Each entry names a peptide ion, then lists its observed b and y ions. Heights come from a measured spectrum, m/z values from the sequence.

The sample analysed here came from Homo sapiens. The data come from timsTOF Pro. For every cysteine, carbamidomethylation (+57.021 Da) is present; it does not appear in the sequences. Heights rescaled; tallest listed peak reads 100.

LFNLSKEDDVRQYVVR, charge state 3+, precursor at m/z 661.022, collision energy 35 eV
> 261.160[47] b2
> 375.203[98] b3
> 460.277[98] y7(2+)
> 488.287[76] b4
> 517.791[89] y8(2+)
> 536.319[15] y4
> 575.304[67] y9(2+)
> 575.319[100] b5
> 639.826[24] y10(2+)
> 659.344[67] b11(2+)
> 664.378[30] y5
> 703.873[77] y11(2+)
> 747.389[63] y12(2+)
> 803.931[53] y13(2+)
> 832.456[41] b7
> 854.439[58] b14(2+)
> 860.952[93] y14(2+)
> 919.547[71] y7
> 934.487[75] y15(2+)
> 947.483[44] b8
> 1062.510[48] b9

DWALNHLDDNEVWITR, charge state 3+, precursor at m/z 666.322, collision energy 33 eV
> 373.151[68] b3
> 389.251[69] y3
> 575.330[91] y4
> 662.284[61] b11(2+)
> 674.398[39] y5
> 699.344[58] y11(2+)
> 756.365[77] y12(2+)
> 812.908[65] y13(2+)
> 848.426[100] y14(2+)
> 917.484[37] y7
> 965.448[22] b8
> 1080.474[52] b9
> 1147.538[46] y9
> 1194.517[49] b10

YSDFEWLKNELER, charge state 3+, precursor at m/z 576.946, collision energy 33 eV
> 417.246[67] y3
> 513.198[53] b4
> 544.298[38] y8(2+)
> 546.288[36] y4
> 660.331[72] y5
> 682.354[53] y10(2+)
> 739.867[69] y11(2+)
> 783.383[52] y12(2+)
> 788.426[100] y6
> 901.510[39] y7
> 1087.589[66] y8
> 1216.632[33] y9
> 1363.700[19] y10

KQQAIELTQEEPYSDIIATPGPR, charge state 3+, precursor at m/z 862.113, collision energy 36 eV
> 426.246[37] y4
> 456.761[71] b8(2+)
> 527.294[39] y5
> 569.341[32] b5
> 585.312[66] b10(2+)
> 598.331[36] y6
> 643.841[34] y12(2+)
> 649.833[53] b11(2+)
> 698.359[47] b12(2+)
> 698.383[19] b6
> 708.362[64] y13(2+)
> 711.415[100] y7
> 779.891[32] b13(2+)
> 811.467[19] b7
> 823.407[42] b14(2+)
> 824.499[27] y8
> 880.921[29] b15(2+)
> 912.515[26] b8
> 937.463[54] b16(2+)
> 939.526[41] y9
> 1026.558[26] y10
> 1029.523[17] b18(2+)
> 1040.573[17] b9
> 1189.621[27] y11
> 1286.674[20] y12
> 1298.659[39] b11

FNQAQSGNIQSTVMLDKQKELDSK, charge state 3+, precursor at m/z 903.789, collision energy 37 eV
> 349.172[79] y3
> 390.177[96] b3
> 461.214[64] b4
> 589.273[67] b5
> 676.305[55] b6
> 811.427[53] y14(2+)
> 1017.530[100] y18(2+)
> 1061.046[85] y19(2+)
> 1125.076[43] y20(2+)
> 1160.594[85] y21(2+)
> 1224.624[62] y22(2+)

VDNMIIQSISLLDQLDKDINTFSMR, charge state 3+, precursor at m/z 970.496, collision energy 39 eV
> 329.146[22] b3
> 460.186[87] b4
> 573.270[100] b5
> 848.422[53] y14(2+)
> 948.480[96] y16(2+)
> 1005.022[85] y17(2+)
> 1112.568[100] y19(2+)
> 1169.110[87] y20(2+)
> 1339.667[83] y11

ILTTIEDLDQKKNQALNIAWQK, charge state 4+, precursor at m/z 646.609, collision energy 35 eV
> 275.171[52] y2
> 429.271[20] b4
> 461.251[43] y3
> 532.288[65] y4
> 645.372[27] y5
> 759.415[16] y6
> 786.424[63] b7
> 856.465[15] b15(2+)
> 872.499[14] y7
> 899.508[29] b8
> 943.536[53] y8
> 957.016[76] y16(2+)
> 1021.537[41] y17(2+)
> 1078.079[100] y18(2+)
> 1179.127[23] y20(2+)
> 1313.732[50] y11

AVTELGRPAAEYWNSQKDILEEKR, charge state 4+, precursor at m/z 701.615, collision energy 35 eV
> 515.798[63] y8(2+)
> 674.383[45] y5
> 680.365[95] y11(2+)
> 773.405[100] y12(2+)
> 854.936[11] y13(2+)
> 902.494[30] y7
> 1030.589[29] y8
> 1039.021[39] y17(2+)
> 1158.648[38] y9

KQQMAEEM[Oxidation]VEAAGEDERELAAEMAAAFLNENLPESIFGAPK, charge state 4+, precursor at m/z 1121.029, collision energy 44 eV
> 372.224[82] y4
> 473.256[49] y9(2+)
> 519.293[100] y5
> 632.377[51] y6
> 681.805[55] b12(2+)
> 764.904[55] y14(2+)
> 838.438[10] y15(2+)
> 945.504[82] y9
> 992.418[37] b8
> 1039.444[24] b18(2+)
> 1058.588[88] y10
> 1095.986[61] b19(2+)
> 1131.504[69] b20(2+)
> 1167.023[37] b21(2+)
> 1172.631[41] y11
> 1231.544[8] b22(2+)
> 1291.566[44] b11
> 1301.674[9] y12
> 1332.583[47] b24(2+)
> 1403.620[75] b26(2+)
> 1415.717[35] y13